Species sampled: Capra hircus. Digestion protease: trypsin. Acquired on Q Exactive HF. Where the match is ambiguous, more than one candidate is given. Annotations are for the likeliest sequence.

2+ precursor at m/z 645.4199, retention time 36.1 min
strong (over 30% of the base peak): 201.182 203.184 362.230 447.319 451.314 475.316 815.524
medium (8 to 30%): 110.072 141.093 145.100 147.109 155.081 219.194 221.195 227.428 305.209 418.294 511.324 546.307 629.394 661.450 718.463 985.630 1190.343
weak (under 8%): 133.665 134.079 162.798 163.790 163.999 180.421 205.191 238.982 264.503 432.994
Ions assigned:
* 451.31 = y(1) +K[iTRAQ8plex]
* 661.45 = y(3) +PL
* 718.46 = y(4) +G
* 815.52 = y(5) +P
* 362.23 = b(1) +[iTRAQ8plex]-G
* 475.32 = b(2) +L
* 629.39 = b(4) +PG
* 447.32 = a(2)
* 155.08 = int PG
* 305.21 = tag ion
Top hit: [iTRAQ8plex]-GLPGPLK[iTRAQ8plex] (confident)
PTMs: an iTRAQ 8-plex tag on the N-terminus and an iTRAQ 8-plex tag on K7
Elemental formula: C46[13C]14H104N14[15N]2O14
Error: -5.9 ppm
Explained intensity: 52%
Bond coverage: 5 of 6
Precursor neutral mass: 1288.825 Da
Order not fixed by the main ion series: P5-L6